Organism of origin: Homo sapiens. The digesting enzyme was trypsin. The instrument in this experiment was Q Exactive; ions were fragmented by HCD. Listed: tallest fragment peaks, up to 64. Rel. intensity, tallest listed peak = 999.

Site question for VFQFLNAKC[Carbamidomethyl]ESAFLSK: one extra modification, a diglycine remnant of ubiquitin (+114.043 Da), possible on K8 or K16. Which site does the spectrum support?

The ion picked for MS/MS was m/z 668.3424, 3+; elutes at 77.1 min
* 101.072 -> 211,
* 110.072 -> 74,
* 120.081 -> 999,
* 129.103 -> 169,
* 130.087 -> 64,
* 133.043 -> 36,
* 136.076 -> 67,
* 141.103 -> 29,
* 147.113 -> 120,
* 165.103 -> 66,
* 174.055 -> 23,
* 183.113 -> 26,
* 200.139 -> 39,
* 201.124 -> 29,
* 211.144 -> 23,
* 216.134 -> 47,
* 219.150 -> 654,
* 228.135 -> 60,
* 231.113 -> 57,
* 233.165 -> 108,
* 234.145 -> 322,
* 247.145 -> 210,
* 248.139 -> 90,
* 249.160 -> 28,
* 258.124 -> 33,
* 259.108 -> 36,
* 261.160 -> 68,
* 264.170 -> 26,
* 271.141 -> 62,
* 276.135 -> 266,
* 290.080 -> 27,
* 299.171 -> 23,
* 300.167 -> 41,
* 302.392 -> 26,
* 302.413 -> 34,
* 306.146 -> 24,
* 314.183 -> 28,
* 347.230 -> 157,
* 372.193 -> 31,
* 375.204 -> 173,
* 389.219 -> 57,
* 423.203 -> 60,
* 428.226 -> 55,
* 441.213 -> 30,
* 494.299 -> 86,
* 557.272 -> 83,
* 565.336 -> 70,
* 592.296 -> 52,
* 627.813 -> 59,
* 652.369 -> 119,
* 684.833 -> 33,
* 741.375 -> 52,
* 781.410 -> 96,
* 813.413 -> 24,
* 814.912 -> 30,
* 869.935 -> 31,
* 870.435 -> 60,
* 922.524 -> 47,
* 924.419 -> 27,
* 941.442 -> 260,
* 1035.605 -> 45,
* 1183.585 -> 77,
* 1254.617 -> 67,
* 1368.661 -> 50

The peptide is VFQFLNAK[GG]C[Carbamidomethyl]ESAFLSK; the site is K8. With the modification on K8 there is a fit to y2 at 234.145, y3 at 347.230 and y8 at 941.442; with it on K16 there is not.

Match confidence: confident
Peak labels: y1 (147.113), y2 (234.145), y3 (347.230), y4 (494.299), y5 (565.336), y6 (652.369), y7 (781.410), y8 (941.442), y9 (1183.585), y9 2+ (592.296), y10 (1254.617), y10 2+ (627.813), y11 (1368.661), y11 2+ (684.833), y12 2+ (741.375), y13 2+ (814.912), b2 (247.145), b3 (375.204), y1-H2O (129.103), y1-NH3 (130.087), y2-H2O (216.134), y8-NH3 (924.419), y14-H2O 2+ (869.935), y14-NH3 2+ (870.435), a2 (219.150), internal-LS-H2O (183.113), internal-LN-CO (200.139), internal-LS (201.124), internal-LN (228.135), internal-FL-CO (233.165), internal-FQ-CO (248.139), internal-FL (261.160), internal-FQ (276.135), internal-C[Carbamidomethyl]E (290.080), internal-LNA (299.171), internal-SAF (306.146), internal-AK[GG] (314.183), internal-QFL (389.219), internal-FQF (423.203), internal-NAK[GG] (428.226), Imm-Q (101.072), Imm-F (120.081), Imm-C(cam) (133.043)